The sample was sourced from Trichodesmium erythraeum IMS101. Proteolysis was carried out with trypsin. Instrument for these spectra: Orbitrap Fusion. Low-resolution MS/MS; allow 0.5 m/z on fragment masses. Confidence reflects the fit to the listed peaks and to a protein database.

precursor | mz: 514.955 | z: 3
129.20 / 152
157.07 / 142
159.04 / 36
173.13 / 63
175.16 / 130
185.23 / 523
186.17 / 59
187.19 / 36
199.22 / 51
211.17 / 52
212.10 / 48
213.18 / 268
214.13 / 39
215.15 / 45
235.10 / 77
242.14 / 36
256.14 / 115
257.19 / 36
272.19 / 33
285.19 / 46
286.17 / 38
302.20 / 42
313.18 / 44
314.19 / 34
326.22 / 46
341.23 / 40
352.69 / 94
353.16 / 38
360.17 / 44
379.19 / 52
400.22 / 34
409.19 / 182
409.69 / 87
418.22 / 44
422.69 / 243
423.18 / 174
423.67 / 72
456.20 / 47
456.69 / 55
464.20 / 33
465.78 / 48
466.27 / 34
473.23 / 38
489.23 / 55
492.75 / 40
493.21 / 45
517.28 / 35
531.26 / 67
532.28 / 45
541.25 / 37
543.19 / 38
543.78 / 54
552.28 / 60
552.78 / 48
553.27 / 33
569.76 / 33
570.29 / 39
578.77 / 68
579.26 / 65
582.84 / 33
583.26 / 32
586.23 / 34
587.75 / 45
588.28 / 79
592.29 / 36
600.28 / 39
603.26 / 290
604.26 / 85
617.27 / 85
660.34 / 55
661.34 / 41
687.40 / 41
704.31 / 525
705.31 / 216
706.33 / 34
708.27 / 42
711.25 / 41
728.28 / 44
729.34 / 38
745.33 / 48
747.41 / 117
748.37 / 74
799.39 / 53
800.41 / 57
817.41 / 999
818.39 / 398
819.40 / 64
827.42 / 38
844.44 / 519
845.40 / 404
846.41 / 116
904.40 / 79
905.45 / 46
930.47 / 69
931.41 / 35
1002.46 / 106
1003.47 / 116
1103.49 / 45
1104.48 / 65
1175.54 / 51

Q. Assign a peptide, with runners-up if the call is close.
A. GVVIATGTPSELKDR 99%

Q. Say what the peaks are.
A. 157.07 (b2), 175.16 (y1), 185.23 (b4++), 256.14 (b3), 400.22 (y3-H2O), 418.22 (y3), 422.69 (y7++), 473.23 (y8++), 531.26 (y4), 541.25 (b6), 552.28 (y10++), 587.75 (y11++), 660.34 (y5), 747.41 (y6), 844.44 (y7), 1002.46 (y9), 1103.49 (y10)

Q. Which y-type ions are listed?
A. y1, y3, y4, y5, y6, y7, y8, y9, y10 and y11.

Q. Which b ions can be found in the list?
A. b2, b3, b4 and b6.

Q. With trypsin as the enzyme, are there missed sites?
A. 1 (after K13).

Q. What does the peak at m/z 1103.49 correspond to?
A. The peak at m/z 1103.49 belongs to y10, i.e. the last 10 residues (TGTPSELKDR), charge 1+.